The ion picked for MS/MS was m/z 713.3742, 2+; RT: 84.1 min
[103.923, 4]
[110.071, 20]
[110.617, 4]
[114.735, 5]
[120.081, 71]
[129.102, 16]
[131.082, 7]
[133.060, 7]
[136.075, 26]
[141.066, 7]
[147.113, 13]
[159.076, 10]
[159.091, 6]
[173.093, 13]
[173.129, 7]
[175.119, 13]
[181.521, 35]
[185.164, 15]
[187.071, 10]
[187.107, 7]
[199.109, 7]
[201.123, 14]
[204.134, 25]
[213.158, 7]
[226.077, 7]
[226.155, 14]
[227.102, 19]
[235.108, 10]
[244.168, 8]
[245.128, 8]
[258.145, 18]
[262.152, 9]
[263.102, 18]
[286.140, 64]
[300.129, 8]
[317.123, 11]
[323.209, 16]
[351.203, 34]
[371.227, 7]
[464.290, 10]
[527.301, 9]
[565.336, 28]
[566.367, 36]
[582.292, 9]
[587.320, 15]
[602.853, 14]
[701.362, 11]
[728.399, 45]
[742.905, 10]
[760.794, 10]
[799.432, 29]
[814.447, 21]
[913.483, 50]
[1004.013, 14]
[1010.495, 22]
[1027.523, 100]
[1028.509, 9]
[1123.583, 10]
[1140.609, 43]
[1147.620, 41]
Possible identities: {"ADVLNNAYTLFGK": 0.99}
Elemental formula: C65H100N16O20 | Precursor mass error: +2.7 ppm | Protein match: Peptidyl-prolyl cis-trans isomerase (TGME49_241830, A0A125YVH7) | Location: 136-148 | Organism: Toxoplasma gondii | Observed mass: 1424.734 Da
Peaks accounted for: 120.081: Imm-F, 129.102: y1-H2O, 136.075: Imm-Y, 147.113: y1, 159.076: a2, 185.164: int. VL-CO, 187.071: b2, 187.107: y2-NH3, 204.134: y2, 213.158: int. VL, 235.108: int. AY, 258.145: a3, 286.140: b3, 300.129: int. NNA, 351.203: y3, 464.290: y4, 565.336: y5, 728.399: y6, 799.432: y7, 913.483: y8, 1010.495: y9-NH3, 1027.523: y9, 1123.583: y10-NH3, 1140.609: y10

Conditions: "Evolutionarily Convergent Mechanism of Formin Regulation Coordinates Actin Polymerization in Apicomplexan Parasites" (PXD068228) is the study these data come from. The sample was obtained from Toxoplasma gondii ME49. Sample details: strain: ME49; extract: in-gel tryptic digest. Digestion protease: trypsin. The mass spectrometer was Orbitrap Eclipse.